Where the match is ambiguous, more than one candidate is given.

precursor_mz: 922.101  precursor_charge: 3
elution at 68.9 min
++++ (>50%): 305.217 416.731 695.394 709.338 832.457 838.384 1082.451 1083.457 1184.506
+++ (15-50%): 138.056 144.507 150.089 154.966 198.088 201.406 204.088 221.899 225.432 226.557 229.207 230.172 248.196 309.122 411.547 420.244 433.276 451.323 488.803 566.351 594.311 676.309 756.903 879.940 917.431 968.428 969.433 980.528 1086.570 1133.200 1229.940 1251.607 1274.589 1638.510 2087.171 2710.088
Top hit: [TMTpro]-DSSDEEDTQSQATSFHEDK[TMTpro] (99%)
PTMs: a TMTpro tag on the N-terminus and a TMTpro tag on K19
Chemical formula: C101[13C]14H176N26[15N]4O48
Monoisotopic mass: 2763.2604 Da
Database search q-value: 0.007
Source protein: FERM and PDZ domain-containing protein 4 (Frmpd4, A2AFR3)
Residues: 816-834
Taxon: Mus musculus
Measured neutral mass: 2763.281 Da
Peak annotations:
- whole tag, 305.217
- y4++, 416.731
- b1+, 420.244
- y1+, 451.323
- y2+, 566.351
- b3+, 594.311
- y3+, 695.394
- b4+, 709.338
- y4+, 832.457
- b5+, 838.384
- b7+, 1082.451

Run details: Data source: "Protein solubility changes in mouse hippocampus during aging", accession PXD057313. Biological source: Mus musculus. The protease here was trypsin. The instrument was Orbitrap Exploris 480, and the fragmentation method was HCD.